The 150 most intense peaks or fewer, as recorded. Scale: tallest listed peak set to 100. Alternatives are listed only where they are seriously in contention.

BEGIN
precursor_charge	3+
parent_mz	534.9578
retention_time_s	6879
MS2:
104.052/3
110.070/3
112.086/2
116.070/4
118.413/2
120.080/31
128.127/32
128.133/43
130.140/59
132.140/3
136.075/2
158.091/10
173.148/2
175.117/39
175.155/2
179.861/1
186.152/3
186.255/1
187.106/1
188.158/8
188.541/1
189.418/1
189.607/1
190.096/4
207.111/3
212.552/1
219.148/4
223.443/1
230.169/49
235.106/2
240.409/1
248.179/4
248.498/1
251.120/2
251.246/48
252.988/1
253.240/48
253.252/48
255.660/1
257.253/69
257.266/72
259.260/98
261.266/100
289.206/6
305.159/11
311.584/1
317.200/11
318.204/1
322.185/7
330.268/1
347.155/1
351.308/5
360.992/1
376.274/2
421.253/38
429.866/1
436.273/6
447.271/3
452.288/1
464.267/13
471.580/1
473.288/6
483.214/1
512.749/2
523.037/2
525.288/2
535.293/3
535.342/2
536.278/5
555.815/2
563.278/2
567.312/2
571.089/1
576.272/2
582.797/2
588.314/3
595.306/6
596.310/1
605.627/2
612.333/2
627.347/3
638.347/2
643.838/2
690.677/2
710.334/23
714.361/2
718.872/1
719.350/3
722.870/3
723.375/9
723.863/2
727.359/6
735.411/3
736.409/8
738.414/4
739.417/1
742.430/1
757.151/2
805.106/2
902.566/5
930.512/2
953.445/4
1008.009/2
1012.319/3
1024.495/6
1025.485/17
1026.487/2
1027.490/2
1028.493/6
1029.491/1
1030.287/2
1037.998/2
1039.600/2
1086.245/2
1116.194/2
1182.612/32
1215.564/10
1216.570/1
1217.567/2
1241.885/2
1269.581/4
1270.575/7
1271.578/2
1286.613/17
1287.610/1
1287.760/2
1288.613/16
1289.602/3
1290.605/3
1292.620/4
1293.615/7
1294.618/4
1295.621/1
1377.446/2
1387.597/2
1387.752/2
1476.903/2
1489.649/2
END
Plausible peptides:
* [+229.1629]-SFMDK[+229.1629]DVFR | 99%
Molecular formula: C67[13C]8H117N15[15N]2O19S; Precursor mass error: -7.8 ppm; Explained intensity: 36%; Source protein: ADP-dependent glucokinase (MGAL_10B023271, A0A8B6C5E6); Taxon: Mytilus galloprovincialis
Interpreted peaks:
175.117  y1
322.185  y2
421.253  y3
447.271  y5^2+
643.838  y8^2+
317.200  b1
464.267  b2
595.306  b3
710.334  b4
1182.612  b6
158.091  y1-NH3
305.159  y2-NH3
525.288  b5-H2O^2+
289.206  a1
436.273  a2
567.312  a3
588.314  internal DK[+229.1629]D
719.350  internal MDK[+229.1629]D
104.052  imm M
112.086  imm R-NH3
120.080  imm F
230.169  intact tag
128.127  reporter
128.133  reporter
130.140  reporter
318.204  b1 isotope
596.310  b3 isotope

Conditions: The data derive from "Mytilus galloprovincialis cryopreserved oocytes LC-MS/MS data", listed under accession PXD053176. Sample origin: Mytilus galloprovincialis. The study tests how two cryoprotectants, dimethyl sulfoxide and ethylene glycol, affect Mediterranean mussel oocytes, either alone with flash freezing or followed by monitored slow freezing, against seawater controls. Oocytes from four females were split into five treatments. The 20 samples were TMT-labelled and pooled, so each run holds a mix of conditions. Sample details: material: oocytes; multiplexed conditions: seawater control, DMSO 1.5 M, ethylene glycol 1.5 M, each cryoprotectant with flash freezing or monitored slow freezing; fraction: 7. The digestion used trypsin. The peptides were measured on LTQ Orbitrap Elite.